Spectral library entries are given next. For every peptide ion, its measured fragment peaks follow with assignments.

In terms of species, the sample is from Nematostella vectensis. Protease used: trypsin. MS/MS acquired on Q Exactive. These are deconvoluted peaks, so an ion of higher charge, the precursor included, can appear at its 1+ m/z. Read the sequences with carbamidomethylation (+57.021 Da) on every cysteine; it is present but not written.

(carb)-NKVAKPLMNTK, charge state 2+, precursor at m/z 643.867
101.072 / 1.85
110.071 / 7.64
115.050 / 1.72
129.102 / 64.26 "y(1)-18"
130.086 / 6.84 "y(1)-17"
140.047 / 7.62
147.113 / 8.01 "y(1)"
159.092 / 1.67
171.113 / 1.77
173.128 / 1.95
175.119 / 2.18
183.149 / 2.67
184.108 / 2.34
195.076 / 10.89
209.092 / 12.65
212.104 / 15.21
225.135 / 2.01
226.118 / 24.62
242.149 / 2.17
243.145 / 20.76
248.161 / 10.33 "y(2)"
268.141 / 4.70 "b(2)-18"
269.124 / 17.80 "b(2)-17"
286.152 / 9.54 "b(2)"
307.106 / 2.16
324.201 / 5.94
325.186 / 1.65
340.159 / 2.01
342.214 / 14.14
350.181 / 6.07
362.202 / 9.45 "y(3)"
367.209 / 12.56 "b(3)-18"
368.192 / 6.54 "b(3)-17"
385.219 / 20.20 "b(3)"
401.214 / 2.20
411.234 / 5.56
413.252 / 5.55
439.230 / 1.69 "b(4)-17"
456.259 / 7.91 "b(4)"
493.242 / 5.73 "y(4)"
501.297 / 1.64 "y(9)(2+)"
540.274 / 1.83
584.347 / 2.08 "b(5)"
586.783 / 1.93
613.357 / 1.81
613.852 / 6.73
623.358 / 4.58
626.844 / 2.64
685.367 / 5.80 "y(6)-18"
686.358 / 2.02 "y(6)-17"
703.379 / 52.93 "y(6)"
707.312 / 1.78
793.349 / 1.79
831.476 / 18.32 "y(7)"
843.892 / 1.87
885.481 / 2.43 "y(8)-17"
902.512 / 55.18 "y(8)"
970.561 / 5.11
1001.577 / 29.81 "y(9)"
1129.670 / 11.36 "y(10)"
1163.654 / 11.04
1243.721 / 48.00
1269.698 / 40.04
1286.729 / 100.00 "parent"
Confidence: high, 85%

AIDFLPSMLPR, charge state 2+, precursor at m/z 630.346
173.129 / 4.48
175.119 / 3.91 "y(1)"
176.107 / 6.18
185.129 / 7.74 "b(2)"
187.108 / 2.25
199.180 / 2.23
201.123 / 2.17
221.128 / 4.64
228.134 / 4.37
231.114 / 1.94
235.107 / 3.69 "DF-28 internal"
249.123 / 2.94
255.144 / 2.08 "y(2)-17"
256.166 / 6.09
263.103 / 5.05 "DF internal"
267.149 / 2.54
272.172 / 2.49 "y(2)"
284.196 / 1.98
290.148 / 1.95
300.155 / 19.97 "b(3)"
311.135 / 3.29
322.187 / 2.15
376.186 / 8.75 "IDF internal"
382.216 / 3.81
397.136 / 5.36
399.245 / 6.26
415.145 / 4.47
419.230 / 8.78 "a(4)"
427.204 / 5.30
447.224 / 18.90 "b(4)"
468.307 / 2.16
482.224 / 2.16
485.334 / 2.14
496.304 / 3.71
510.220 / 2.37
512.329 / 1.94
513.331 / 5.22
515.290 / 2.60
522.266 / 2.69
532.315 / 3.15 "a(5)"
540.290 / 4.24
560.305 / 2.26 "b(5)"
593.304 / 4.91
603.335 / 2.81
619.292 / 8.68
638.809 / 1.86
672.434 / 2.05
687.355 / 4.96
700.380 / 100.00 "y(6)"
706.385 / 2.25
732.378 / 11.00
763.409 / 12.09
813.465 / 11.57 "y(7)"
815.426 / 3.39
819.506 / 2.22
845.460 / 2.04
892.450 / 12.93
944.458 / 1.86
960.531 / 10.05 "y(8)"
1003.610 / 1.79
1005.537 / 8.26
1075.559 / 24.05 "y(9)"
1276.612 / 2.88
1492.663 / 2.33
Confidence: very high, 99%